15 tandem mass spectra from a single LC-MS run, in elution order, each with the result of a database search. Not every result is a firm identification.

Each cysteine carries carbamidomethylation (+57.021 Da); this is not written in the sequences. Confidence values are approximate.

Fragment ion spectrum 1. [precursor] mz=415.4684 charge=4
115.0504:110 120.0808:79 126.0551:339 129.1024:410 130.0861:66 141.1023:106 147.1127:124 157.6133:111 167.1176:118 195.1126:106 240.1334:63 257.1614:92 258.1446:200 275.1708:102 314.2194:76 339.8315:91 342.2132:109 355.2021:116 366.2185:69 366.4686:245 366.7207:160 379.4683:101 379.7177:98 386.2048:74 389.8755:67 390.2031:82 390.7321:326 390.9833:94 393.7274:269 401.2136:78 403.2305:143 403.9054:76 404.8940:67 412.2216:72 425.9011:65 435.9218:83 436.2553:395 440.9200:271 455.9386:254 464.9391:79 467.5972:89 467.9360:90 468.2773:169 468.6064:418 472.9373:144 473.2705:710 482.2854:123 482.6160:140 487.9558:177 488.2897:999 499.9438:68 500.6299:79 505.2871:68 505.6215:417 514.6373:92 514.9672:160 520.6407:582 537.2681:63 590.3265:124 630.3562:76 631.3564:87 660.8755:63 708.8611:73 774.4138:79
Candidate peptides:
1. KPEGKPDQK(gg)FDQK (fair)
2. KPEGK(gg)PDQKFDQK (speculative)
3. K(gg)PEGKPDQKFDQK (speculative)
Peaks accounted for (best match): y1-H2O (129.10), y2-NH3 (258.14), y1 (147.11), b3 (355.20), y2 (275.17), y2-H2O (257.16), y3 (390.20), F immonium (120.08), b4 (412.22), y1-NH3 (130.09), y4 (537.27)

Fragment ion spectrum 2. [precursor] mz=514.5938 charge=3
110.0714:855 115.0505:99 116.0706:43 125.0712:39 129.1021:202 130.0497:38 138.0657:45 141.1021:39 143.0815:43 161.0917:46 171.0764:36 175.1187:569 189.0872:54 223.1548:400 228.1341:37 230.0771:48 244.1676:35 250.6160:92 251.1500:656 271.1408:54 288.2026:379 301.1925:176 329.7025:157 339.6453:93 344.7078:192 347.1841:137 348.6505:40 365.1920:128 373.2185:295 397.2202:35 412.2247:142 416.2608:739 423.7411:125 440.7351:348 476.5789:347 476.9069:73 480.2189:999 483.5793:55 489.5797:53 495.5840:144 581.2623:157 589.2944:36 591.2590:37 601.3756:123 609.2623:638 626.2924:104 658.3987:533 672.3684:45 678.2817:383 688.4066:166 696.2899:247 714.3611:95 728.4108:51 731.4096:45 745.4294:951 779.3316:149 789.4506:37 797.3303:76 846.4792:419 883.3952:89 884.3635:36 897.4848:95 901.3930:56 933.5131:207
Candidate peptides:
1. HLNDESTSK(gg)QIR (firm)
Formula: C62H104N22O24 | Calculated mass: 1540.7594 Da | Cleavages seen: 10 of 11 | Protein: CYFIP-related Rac1 interactor A (Cyria, Q8BHZ0) | Protein positions: 308-319
Peaks accounted for: b4 (480.22), y5 (745.43), H immonium (110.07), y3 (416.26), b2 (251.15), b5 (609.26), y1 (175.12), y4 (658.40), y6 (846.48), a2 (223.15), b6-H2O (678.28), y2 (288.20), y5++ (373.22), b6 (696.29), y7 (933.51), y4++ (329.70), a5 (581.26), b7-H2O (779.33), b3-H2O (347.18), b3 (365.19), y6++ (423.74), b6-H2O++ (339.65), internal ST (189.09), y5-NH3 (728.41), internal ND (230.08), internal ST-CO (161.09), b6++ (348.65), internal LN (228.13), internal ST-H2O (171.08), y9++ (589.29)

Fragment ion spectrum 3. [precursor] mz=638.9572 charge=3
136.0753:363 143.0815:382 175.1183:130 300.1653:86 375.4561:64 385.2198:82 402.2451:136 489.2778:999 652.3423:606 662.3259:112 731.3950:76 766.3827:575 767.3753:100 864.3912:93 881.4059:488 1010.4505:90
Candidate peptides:
1. AAGK(gg)GYENEDNYSNIR (firm)
Formula: C79H119N25O31 | Calculated mass: 1913.8504 Da | Cleavages seen: 9 of 15 | Protein: Phosphatidylinositol-3,5-bisphosphate 3-phosphatase MTMR6 (Mtmr6, Q8VE11) | Protein positions: 250-265
Peaks accounted for: y4 (489.28), y5 (652.34), y6 (766.38), y7 (881.41), b2 (143.08), Y immonium (136.08), y3 (402.25), y1 (175.12), b6 (662.33), y7-NH3 (864.39), y8 (1010.45), internal GK(gg) (300.17), y3-NH3 (385.22)

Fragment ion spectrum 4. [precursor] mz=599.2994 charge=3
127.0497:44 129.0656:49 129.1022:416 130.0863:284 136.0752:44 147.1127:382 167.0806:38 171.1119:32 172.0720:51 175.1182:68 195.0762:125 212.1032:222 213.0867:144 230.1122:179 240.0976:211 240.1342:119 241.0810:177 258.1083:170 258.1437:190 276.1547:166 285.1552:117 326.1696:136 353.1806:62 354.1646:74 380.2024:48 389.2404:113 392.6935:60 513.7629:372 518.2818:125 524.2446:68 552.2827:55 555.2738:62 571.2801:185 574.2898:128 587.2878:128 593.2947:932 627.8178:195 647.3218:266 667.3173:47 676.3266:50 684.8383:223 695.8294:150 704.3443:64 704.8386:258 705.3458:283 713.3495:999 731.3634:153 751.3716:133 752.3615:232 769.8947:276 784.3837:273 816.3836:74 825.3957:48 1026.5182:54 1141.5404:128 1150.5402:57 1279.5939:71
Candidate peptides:
1. QEIGNLDK(gg)HEELEK (firm)
Formula: C75H122N22O29 | Calculated mass: 1794.8748 Da | Cleavages seen: 12 of 13 | Protein: Serine palmitoyltransferase 2 (Sptlc2, P97363) | Protein positions: 206-219
Peaks accounted for: y11++ (713.35), prec-H2O+++ (593.29), y1-H2O (129.10), y1 (147.11), y7++ (513.76), y1-NH3 (130.09), y11-NH3++ M+1 (705.35), y12++ (769.89), y6 (784.38), y5 (647.32), y11-NH3++ (704.84), b7-H2O (752.36), y10++ (684.84), b2-H2O (240.10), y9++ (627.82), y2-H2O (258.14), y8++ (571.28), a2 (230.11), b2-NH3 (241.08), b2 (258.11), y2 (276.15), y8 (1141.54), y4 (518.28), internal IGN (285.16), y3 (389.24), b3-NH3 (354.16), b13-H2O++ (816.38), b5-H2O (524.24), y11-H2O++ (704.34), b3-H2O (353.18), y6++ (392.69), y7 (1026.52), internal GN (172.07), y10-NH3++ (676.33), internal K(gg)H (380.20), b13++ (825.40), internal IG (171.11)

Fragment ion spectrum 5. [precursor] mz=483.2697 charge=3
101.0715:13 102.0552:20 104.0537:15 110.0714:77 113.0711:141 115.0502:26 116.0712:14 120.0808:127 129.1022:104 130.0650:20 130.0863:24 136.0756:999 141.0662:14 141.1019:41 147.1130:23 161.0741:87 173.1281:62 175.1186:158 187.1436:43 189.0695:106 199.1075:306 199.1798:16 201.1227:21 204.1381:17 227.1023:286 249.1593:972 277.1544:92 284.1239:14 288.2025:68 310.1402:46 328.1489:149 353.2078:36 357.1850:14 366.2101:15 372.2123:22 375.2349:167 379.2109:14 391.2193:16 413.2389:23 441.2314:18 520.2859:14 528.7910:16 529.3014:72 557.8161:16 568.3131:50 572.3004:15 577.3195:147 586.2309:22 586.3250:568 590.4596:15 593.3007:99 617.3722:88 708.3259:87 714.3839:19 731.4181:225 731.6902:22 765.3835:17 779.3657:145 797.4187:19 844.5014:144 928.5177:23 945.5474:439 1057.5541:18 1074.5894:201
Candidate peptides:
1. YIPETLNK(gg)SIR (firm)
Formula: C64H106N18O20 | Calculated mass: 1446.7831 Da | Cleavages seen: 9 of 10 | Protein: Tyrosine-protein kinase JAK1 (Jak1, P52332) | Protein positions: 220-230
Peaks accounted for: Y immonium (136.08), a2 (249.16), y9++ (586.33), y7 (945.55), internal PE-CO (199.11), internal PE (227.10), y5 (731.42), y8 (1074.59), y3 (375.23), y1 (175.12), internal PET (328.15), y9-H2O++ (577.32), y6 (844.50), b2 (277.15), y4 (617.37), y2 (288.20), internal SI-CO (173.13), internal PET-H2O (310.14), y7-NH3 (928.52), internal SI (201.12), E immonium (102.06), internal PETLNK(gg) (797.42), y5-NH3 (714.38), y8-NH3 (1057.55), internal IPET (441.23), y9+++ (391.22), y8-H2O++ (528.79), y5++ (366.21), internal NK(gg) (357.19)

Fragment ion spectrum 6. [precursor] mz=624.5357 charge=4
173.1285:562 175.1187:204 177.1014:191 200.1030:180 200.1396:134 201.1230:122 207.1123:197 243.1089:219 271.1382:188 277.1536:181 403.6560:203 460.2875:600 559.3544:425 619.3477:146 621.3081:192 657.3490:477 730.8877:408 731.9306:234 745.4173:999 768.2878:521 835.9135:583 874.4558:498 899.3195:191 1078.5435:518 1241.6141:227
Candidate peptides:
1. GNHETDNMNQIYGFEGEVK(gg)AK (good)
Formula: C105H159N31O38S | Calculated mass: 2494.1183 Da | Cleavages seen: 8 of 20 | Protein: Serine/threonine-protein phosphatase 5 (Ppp5c, Q60676) | Protein positions: 302-322
Peaks accounted for: y6 (745.42), y3 (460.29), b7 (768.29), y9 (1078.54), y7 (874.46), y4 (559.35), y10 (1241.61), internal NQ (243.11), y10++ (621.31), b8 (899.32), internal IY (277.15), y2-H2O (200.14), y2-NH3 (201.12)

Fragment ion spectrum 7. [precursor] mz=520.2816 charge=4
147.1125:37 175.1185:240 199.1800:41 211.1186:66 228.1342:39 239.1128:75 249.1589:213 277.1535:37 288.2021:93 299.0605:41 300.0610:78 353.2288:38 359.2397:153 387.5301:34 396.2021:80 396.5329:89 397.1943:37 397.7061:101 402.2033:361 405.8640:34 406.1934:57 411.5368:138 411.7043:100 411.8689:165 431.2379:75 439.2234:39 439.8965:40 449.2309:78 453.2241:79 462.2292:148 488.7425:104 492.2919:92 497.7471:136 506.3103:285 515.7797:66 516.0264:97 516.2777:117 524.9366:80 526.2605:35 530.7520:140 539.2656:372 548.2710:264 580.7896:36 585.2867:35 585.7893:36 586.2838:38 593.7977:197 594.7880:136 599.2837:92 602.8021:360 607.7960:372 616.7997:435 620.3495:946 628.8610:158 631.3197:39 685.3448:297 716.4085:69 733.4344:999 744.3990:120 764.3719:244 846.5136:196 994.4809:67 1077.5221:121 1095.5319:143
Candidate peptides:
1. RPVMSNHTATHILNFALR (firm)
Formula: C91H148N30O24S | Calculated mass: 2077.1003 Da | Cleavages seen: 13 of 17 | Protein: Alanine--tRNA ligase, cytoplasmic (Aars1, Q8BGQ7) | Protein positions: 599-616
Peaks accounted for: y6 (733.43), y5 (620.35), b11++ (616.80), b10-H2O++ (539.27), b11-H2O++ (607.80), b6 (685.34), y4 (506.31), b10++ (548.27), y1 (175.12), y7 (846.51), b11+++ M+1 (411.87), y11++ (628.86), y3 (359.24), b8++ (462.23), b10 (1095.53), b11+++ (411.54), b9++ (497.75), b10-H2O (1077.52), prec-NH3++++ M+1 (516.28), b9-H2O++ (488.74), b7++ (411.70), prec-NH3++++ (516.03), y2 (288.20), y8++ (492.29), b14+++ (524.94), b8-H2O++ (453.22), b12+++ (449.23), internal HT (239.11), y6-NH3 (716.41), b9 (994.48), internal HT-CO (211.12), prec-H2O++++ (515.78), internal LN (228.13), b3 (353.23)

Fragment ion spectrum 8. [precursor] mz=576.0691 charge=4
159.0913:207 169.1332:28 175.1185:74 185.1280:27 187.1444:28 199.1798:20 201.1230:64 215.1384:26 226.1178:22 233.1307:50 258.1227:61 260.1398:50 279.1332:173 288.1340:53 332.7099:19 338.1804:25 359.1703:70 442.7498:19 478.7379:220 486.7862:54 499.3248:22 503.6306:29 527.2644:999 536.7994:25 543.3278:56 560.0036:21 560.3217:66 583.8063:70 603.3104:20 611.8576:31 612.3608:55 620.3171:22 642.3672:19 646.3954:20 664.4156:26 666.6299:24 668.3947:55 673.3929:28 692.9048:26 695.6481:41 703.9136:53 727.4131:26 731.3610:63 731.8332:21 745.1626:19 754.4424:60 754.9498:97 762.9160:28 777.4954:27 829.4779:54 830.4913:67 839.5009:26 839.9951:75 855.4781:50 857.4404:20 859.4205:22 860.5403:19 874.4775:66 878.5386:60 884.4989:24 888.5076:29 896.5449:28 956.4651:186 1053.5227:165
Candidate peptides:
1. KIHALTITWALPPQQQHYR (firm)
Formula: C107H165N31O26 | Calculated mass: 2300.2542 Da | Cleavages seen: 11 of 18 | Protein: Nardilysin (Nrdc, Q8BHG1) | Protein positions: 447-465
Peaks accounted for: y8++ (527.26), y7++ (478.74), W immonium (159.09), y7 (956.47), y8 (1053.52), y1 (175.12), y9++ (583.81), internal TWA (359.17), y5 (731.36), internal WA (258.12), b8 (878.54), internal TW (288.13), internal TW-CO (260.14), b12++ (673.39), internal LT-CO (187.14), b7 (777.50), internal AL (185.13), b6 (664.42), internal LT (215.14), y2 (338.18), y6 (859.42), internal PQ (226.12), b6-H2O (646.40), y4 (603.31), b6++ (332.71), b8-H2O (860.54)

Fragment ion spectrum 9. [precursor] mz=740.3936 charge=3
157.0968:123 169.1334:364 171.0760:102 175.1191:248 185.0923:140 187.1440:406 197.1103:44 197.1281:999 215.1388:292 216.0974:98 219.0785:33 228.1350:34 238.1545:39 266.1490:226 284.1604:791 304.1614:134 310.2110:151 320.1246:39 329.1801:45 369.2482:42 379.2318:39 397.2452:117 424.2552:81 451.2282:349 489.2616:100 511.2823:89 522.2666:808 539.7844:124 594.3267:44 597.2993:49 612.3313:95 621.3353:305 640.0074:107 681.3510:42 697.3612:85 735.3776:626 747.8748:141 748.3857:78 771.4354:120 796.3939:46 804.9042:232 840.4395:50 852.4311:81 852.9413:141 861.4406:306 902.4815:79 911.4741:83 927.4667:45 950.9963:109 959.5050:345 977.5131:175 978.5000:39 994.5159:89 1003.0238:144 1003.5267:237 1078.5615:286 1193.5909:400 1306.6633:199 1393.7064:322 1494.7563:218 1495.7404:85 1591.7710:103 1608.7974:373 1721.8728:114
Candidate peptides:
1. LTSPVINTSLDTK(gg)NVAFER (firm)
Formula: C96H159N27O33 | Calculated mass: 2218.1594 Da | Cleavages seen: 16 of 18 | Protein: Ankyrin repeat domain-containing protein 13A (Ankrd13a, Q80UP5) | Protein positions: 227-245
Peaks accounted for: b2-H2O (197.13), y4 (522.27), b3-H2O (284.16), y6 (735.38), a2 (187.14), y9 (1193.59), y13 (1608.80), y3 (451.23), y16++ (959.51), y11 (1393.71), y14++ (861.44), y5 (621.34), b2 (215.14), y8 (1078.56), y1 (175.12), y17++ M+1 (1003.53), y13++ (804.90), y12 (1494.76), y10 (1306.66), y7 (977.51), internal PVI (310.21), y17++ (1003.02), y12++ (747.87), internal SP (185.09), y2 (304.16), y8++ (539.78), internal SP-CO (157.10), internal SPVI (397.25), y14 (1721.87), y16-NH3++ (951.00), y16+++ (640.01), y13-NH3 (1591.77), y7++ (489.26), internal NT (216.10), internal PVINTS (612.33), y17-NH3++ (994.52), y11++ (697.36), y14-H2O++ (852.43), internal PVIN (424.26), y9++ (597.30), y13-NH3++ (796.39), internal INT (329.18), internal IN (228.14)

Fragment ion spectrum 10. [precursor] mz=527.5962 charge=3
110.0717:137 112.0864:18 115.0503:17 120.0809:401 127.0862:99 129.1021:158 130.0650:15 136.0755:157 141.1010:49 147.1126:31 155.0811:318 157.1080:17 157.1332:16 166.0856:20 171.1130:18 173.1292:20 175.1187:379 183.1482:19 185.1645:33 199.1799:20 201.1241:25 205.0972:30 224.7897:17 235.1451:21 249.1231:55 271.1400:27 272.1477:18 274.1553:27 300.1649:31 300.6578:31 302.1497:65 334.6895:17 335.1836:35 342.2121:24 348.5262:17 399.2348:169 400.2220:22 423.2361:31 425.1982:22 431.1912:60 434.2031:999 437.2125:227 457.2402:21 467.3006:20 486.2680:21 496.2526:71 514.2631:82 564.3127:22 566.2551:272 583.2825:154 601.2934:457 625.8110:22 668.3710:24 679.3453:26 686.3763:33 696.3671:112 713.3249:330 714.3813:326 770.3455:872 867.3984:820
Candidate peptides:
1. K(gg)GVDSIPGFEFDR (firm)
Formula: C70H105N19O23 | Calculated mass: 1579.7631 Da | Cleavages seen: 10 of 12 | Protein: Aminopeptidase B (Rnpep, Q8VCT3) | Protein positions: 469-481
Peaks accounted for: y7++ (434.20), y6 (770.35), y7 (867.40), b5 (601.29), F immonium (120.08), y1 (175.12), y5 (713.32), b6 (714.38), internal PG (155.08), y4 (566.26), y3 (437.21), b3 (399.23), b5-H2O (583.28), b6-H2O (696.37), internal PG-CO (127.09), b4 (514.26), b4-H2O (496.25), internal PGF (302.15), internal PGFE (431.19), b4-NH3++ (249.12), b2 (300.16), internal GF (205.10), internal SI (201.12), y7-H2O++ (425.20), a4 (486.27), internal SI-CO (173.13), R-NH3 immonium (112.09), y1-H2O (157.11)

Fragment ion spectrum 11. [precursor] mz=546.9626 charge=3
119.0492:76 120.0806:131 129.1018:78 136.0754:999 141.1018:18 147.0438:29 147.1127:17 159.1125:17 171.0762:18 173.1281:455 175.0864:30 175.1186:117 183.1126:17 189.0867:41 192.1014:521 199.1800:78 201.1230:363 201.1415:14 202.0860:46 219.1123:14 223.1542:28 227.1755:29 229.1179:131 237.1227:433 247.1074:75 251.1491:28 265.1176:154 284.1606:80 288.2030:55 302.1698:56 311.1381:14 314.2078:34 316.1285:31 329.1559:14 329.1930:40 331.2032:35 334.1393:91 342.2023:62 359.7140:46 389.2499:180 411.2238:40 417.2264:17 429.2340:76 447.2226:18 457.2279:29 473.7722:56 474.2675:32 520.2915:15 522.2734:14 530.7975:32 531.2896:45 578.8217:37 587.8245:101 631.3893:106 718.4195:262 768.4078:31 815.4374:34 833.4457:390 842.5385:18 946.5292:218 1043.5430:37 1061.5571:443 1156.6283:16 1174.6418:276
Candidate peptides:
1. YTSILDLDSK(gg)TLR (firm)
Formula: C71H119N19O25 | Calculated mass: 1637.8624 Da | Cleavages seen: 10 of 12 | Protein: Guanine nucleotide exchange protein SMCR8 (Smcr8, Q3UMB5) | Protein positions: 804-816
Peaks accounted for: Y immonium (136.08), internal SI-CO (173.13), y8 (1061.56), a2 (237.12), y6 (833.45), internal SI (201.12), y9 (1174.64), y5 (718.42), y7 (946.53), y3 (389.25), b2 (265.12), internal LD (229.12), y1 (175.12), y4 (631.39), y9++ (587.82), b3-H2O (334.14), internal TSI-H2O (284.16), internal IL-CO (199.18), internal SILD (429.23), b2-H2O (247.11), internal ILD (342.20), y7++ (473.77), internal TSI (302.17), y2 (288.20), y5++ (359.71), internal TS (189.09), y9-H2O++ (578.82), y8-H2O (1043.54), y6-H2O (815.44), internal SIL (314.21), internal LDLD (457.23), internal IL (227.18), internal TS-H2O (171.08), b4-H2O (447.22), internal SI-H2O (183.11), y6++ (417.23), y9-H2O (1156.63), y8-H2O++ (522.27)

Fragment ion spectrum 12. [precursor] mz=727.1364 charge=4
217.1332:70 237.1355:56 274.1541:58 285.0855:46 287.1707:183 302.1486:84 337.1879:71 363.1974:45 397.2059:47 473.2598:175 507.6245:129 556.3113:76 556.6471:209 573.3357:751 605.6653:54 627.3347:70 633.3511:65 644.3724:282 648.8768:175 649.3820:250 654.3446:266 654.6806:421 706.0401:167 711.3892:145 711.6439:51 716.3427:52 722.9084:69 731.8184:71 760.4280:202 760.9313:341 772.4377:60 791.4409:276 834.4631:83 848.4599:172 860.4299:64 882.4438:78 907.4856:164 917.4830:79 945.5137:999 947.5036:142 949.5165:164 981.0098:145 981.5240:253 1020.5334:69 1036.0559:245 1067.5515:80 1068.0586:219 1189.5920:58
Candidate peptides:
1. KLAVNM(ox)VPFPRLHFFM(ox)PGFAPLTSR (good)
Formula: C137H209N35O31S2 | Calculated mass: 2904.5295 Da | Cleavages seen: 10 of 24
Peaks accounted for: y9 (945.51), y5 (573.34), b16+++ M+1 (654.68), b13++ M+1 (760.93), y6 (644.37), y7 (791.44), b16+++ (654.34), b13++ (760.43), y5++ (287.17), y9++ (473.26), y8 (848.46), b16++ (981.01), internal PGF (302.15), y18++ (1067.55), b14+++ (556.31), b6++ (337.19), b17-H2O++ (1020.53), b7 (772.44), y3 (363.20)

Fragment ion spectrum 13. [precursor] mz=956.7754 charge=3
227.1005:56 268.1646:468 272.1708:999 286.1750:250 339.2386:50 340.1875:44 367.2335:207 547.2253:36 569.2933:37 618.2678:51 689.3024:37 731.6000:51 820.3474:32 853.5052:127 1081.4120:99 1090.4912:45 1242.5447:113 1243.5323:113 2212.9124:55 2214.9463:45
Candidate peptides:
1. ALTVPELTQQMFDAK(gg)NM(ox)MAACDPR (fair)
2. ALTVPELTQQMFDAK(gg)NMM(ox)AACDPR (speculative)
Peaks accounted for (best match): y2 (272.17), b3-H2O (268.16), b3 (286.18), b4-H2O (367.23), y20++ (1242.54), y9 (1081.41), internal PE (227.10), y5 (618.27), b18++ (1090.49), internal PEL (340.19), internal PELTQ (569.29), y6 (689.30), y4 (547.23), y7 (820.35)

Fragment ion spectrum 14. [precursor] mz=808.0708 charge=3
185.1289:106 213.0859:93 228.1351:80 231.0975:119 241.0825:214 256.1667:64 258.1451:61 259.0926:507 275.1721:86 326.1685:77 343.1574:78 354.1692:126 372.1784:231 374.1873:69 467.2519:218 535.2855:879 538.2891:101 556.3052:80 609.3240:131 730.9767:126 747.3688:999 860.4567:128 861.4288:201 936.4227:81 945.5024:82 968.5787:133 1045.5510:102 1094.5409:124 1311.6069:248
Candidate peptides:
1. EEILAALEK(gg)GCSFLPDPYQK (good)
Formula: C108H168N26O35S | Calculated mass: 2421.1886 Da | Cleavages seen: 9 of 19 | Protein: Prosaposin (Psap, Q61207) | Protein positions: 463-482
Peaks accounted for: y6 (747.37), y4 (535.29), b2 (259.09), y11 (1311.61), b3 (372.18), b4-H2O (467.25), b2-H2O (241.08), b6-H2O (609.32), y7 (860.46), b3-H2O (354.17), y9 (1094.54), a2 (231.10), internal LA (185.13), b5-H2O (538.29), internal PD (213.09), y2 (275.17), b5 (556.31), y6++ (374.19), internal LAA (256.17), y2-NH3 (258.15)

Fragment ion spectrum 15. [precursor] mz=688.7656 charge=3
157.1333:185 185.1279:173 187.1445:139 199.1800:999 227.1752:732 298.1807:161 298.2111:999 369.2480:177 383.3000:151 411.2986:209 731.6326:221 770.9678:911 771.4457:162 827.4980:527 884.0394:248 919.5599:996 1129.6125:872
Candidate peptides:
1. LLALLALVKPEVWTLKEK (good)
Formula: C100H170N22O24 | Calculated mass: 2063.2758 Da | Cleavages seen: 4 of 17 | Protein: Proteasome activator complex subunit 2 (Psme2, P97372) | Protein positions: 100-117
Peaks accounted for: a2 (199.18), b3 (298.21), y16++ (919.56), y9 (1129.61), b2 (227.18), y14++ (827.50), y15++ (884.04), b4 (411.30), internal LA-CO (157.13), internal ALLA (369.25), internal LA (185.13), a4 (383.30)

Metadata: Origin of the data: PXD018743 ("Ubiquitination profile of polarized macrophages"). The sample derives from Mus musculus. Sample conditions: material: macrophages; treatment: interleukin-4; extract: K-ε-GG ubiquitin remnant peptide enrichment. The digest was prepared with trypsin. The instrument in this experiment was Q Exactive; ions were fragmented by HCD.